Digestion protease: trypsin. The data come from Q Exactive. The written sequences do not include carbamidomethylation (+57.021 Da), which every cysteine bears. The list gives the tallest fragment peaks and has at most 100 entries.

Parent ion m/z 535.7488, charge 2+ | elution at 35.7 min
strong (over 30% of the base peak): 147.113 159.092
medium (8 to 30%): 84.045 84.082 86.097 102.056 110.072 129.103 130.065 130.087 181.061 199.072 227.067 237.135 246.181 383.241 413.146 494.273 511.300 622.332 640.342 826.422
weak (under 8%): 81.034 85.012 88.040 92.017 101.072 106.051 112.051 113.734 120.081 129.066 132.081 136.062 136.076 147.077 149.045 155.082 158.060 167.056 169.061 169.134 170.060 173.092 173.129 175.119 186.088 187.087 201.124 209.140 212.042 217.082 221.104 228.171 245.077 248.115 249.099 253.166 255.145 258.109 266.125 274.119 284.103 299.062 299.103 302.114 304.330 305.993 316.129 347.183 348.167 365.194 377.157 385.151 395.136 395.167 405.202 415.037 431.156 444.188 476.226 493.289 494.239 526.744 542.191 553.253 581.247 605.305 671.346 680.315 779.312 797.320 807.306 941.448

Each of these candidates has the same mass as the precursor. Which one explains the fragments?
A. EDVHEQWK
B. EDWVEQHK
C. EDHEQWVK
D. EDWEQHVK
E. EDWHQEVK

Option D.

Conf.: high
Fragment assignments:
ion	m/z
immonium E-H2O	84.045
immonium K-NH3	84.082
immonium D	88.040
immonium Q	101.072
a1	102.056
immonium H	110.072
y1-H2O	129.103
y1-NH3	130.087
y1	147.113
immonium W	159.092
internal HV-CO	209.140
a2	217.082
b2-H2O	227.067
y2-H2O	228.171
internal HV	237.135
b2	245.077
y2	246.181
internal EQ	258.109
internal QH	266.125
internal DW-CO	274.119
internal DW	302.114
internal WE	316.129
internal QHV	365.194
internal EQH-H2O	377.157
y3	383.241
internal EQH	395.167
y6-NH3(2+)	405.202
b3-H2O	413.146
b3	431.156
internal WEQ	444.188
y4-H2O	493.289
internal EQHV	494.239
y4-NH3	494.273
y4	511.300
parent-H2O(2+)	526.744
b4-H2O	542.191
internal WEQH	581.247
y5-H2O	622.332
y5	640.342
b6-H2O	807.306
y6	826.422
y7	941.448